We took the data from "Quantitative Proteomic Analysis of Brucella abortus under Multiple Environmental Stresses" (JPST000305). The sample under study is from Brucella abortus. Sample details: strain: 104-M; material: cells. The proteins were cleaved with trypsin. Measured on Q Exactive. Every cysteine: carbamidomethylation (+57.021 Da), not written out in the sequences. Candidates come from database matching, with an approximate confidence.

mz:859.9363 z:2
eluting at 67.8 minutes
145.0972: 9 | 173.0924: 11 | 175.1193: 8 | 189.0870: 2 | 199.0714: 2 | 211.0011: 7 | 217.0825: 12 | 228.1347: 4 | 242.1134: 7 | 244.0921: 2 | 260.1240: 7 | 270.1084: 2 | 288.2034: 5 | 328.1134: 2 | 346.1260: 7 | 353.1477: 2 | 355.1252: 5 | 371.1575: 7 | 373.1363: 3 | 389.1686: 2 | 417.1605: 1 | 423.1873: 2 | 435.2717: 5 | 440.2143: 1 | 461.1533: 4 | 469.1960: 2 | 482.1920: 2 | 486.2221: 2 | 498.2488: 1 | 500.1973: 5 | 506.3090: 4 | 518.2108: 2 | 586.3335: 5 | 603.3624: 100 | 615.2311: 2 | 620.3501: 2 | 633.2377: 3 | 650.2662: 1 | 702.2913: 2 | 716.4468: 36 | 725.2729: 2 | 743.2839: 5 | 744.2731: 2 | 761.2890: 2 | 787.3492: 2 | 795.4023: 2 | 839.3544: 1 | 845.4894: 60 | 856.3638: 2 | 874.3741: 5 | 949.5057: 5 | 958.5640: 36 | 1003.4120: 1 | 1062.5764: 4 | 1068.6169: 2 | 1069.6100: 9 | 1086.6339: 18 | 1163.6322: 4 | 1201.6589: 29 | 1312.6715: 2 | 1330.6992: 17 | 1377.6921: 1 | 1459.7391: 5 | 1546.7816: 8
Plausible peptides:
- TASEEDQLEIPAFLR, probability 99%
Mods: none; Calculated mass: 1717.8523 Da; Precursor mass error: +3.4 ppm; Matched intensity: 90%; Backbone bonds with an ion: 13 of 14; Species: Brucella abortus; Neutral mass: 1717.858 Da; Order not shown by the fragments: T1-A2
Ion assignments:
- a2, 145.0972
- b2, 173.0924
- y1, 175.1193
- int SE-CO, 189.0870
- int SE-H2O, 199.0714
- int SE, 217.0825
- b3-H2O, 242.1134
- int DQ, 244.0921
- b3, 260.1240
- y2, 288.2034
- int SEE-H2O, 328.1134
- int SEE, 346.1260
- int EDQ-H2O, 355.1252
- b4-H2O, 371.1575
- int EDQ, 373.1363
- b4, 389.1686
- int ASEE, 417.1605
- y3, 435.2717
- int SEED, 461.1533
- int EDQL, 486.2221
- b5-H2O, 500.1973
- y4, 506.3090
- b5, 518.2108
- y5-NH3, 586.3335
- y5, 603.3624
- b6-H2O, 615.2311
- b6, 633.2377
- y6, 716.4468
- b7-H2O, 743.2839
- b7-NH3, 744.2731
- b7, 761.2890
- y7, 845.4894
- b8-H2O, 856.3638
- b8, 874.3741
- y8, 958.5640
- y9-H2O, 1068.6169
- y9-NH3, 1069.6100
- y9, 1086.6339
- y10, 1201.6589
- y11, 1330.6992
- y12, 1459.7391
- y13, 1546.7816